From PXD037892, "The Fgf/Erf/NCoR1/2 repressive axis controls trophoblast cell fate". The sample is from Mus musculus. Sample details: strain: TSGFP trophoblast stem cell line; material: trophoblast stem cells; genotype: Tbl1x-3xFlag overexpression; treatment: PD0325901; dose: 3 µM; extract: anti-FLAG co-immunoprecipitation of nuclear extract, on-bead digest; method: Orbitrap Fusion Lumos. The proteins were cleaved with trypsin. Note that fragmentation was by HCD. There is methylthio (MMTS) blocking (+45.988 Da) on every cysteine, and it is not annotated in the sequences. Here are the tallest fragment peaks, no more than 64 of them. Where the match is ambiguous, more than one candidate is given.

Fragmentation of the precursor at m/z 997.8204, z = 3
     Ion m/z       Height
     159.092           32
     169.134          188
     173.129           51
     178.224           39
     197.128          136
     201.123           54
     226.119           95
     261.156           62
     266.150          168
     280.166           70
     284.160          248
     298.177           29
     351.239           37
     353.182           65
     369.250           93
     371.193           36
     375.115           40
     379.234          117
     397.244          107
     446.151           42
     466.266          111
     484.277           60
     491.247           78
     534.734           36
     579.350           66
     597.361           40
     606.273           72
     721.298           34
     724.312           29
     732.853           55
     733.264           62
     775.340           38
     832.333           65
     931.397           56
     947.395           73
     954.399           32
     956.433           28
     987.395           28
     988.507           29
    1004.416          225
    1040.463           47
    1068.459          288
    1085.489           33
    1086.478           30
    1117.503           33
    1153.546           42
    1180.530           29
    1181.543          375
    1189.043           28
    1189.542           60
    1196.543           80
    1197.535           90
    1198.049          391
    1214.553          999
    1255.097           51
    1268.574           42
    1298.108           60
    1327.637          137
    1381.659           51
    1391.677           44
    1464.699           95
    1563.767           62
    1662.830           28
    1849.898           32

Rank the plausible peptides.
1. ISPVSLPQCATGEVVHIPIGPEDDTENK [99%]

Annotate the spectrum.
int(PV-28): 169.134
a2: 173.129
int(PV): 197.128
b2: 201.123
int(PQ): 226.119
y2: 261.156
int(SPV-18): 266.150
b3-18: 280.166
int(SPV): 284.160
b3: 298.177
a4: 369.250
int(SPVS): 371.193
int(PQC): 375.115
b4-18: 379.234
b4: 397.244
int(PQCA): 446.151
b5-18: 466.266
b5: 484.277
y4: 491.247
b6-18: 579.350
b6: 597.361
y5: 606.273
y6: 721.298
y13^2: 732.853
y7-18: 832.333
y8: 947.395
y9-17: 987.395
y9: 1004.416
y20^2: 1085.489
y10: 1117.503
y22-18^2: 1189.043
y22-17^2: 1189.542
y11-18: 1196.543
y11-17: 1197.535
y22^2: 1198.049
y11: 1214.553
y24^2: 1298.108
y12: 1327.637
y13: 1464.699
y14: 1563.767
y15: 1662.830

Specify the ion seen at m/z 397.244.
The peak at m/z 397.244 is b4: the first 4 residues (ISPV), charge 1+.

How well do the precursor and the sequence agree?
Against the calculated m/z of 997.8195, the error is +1.0 ppm.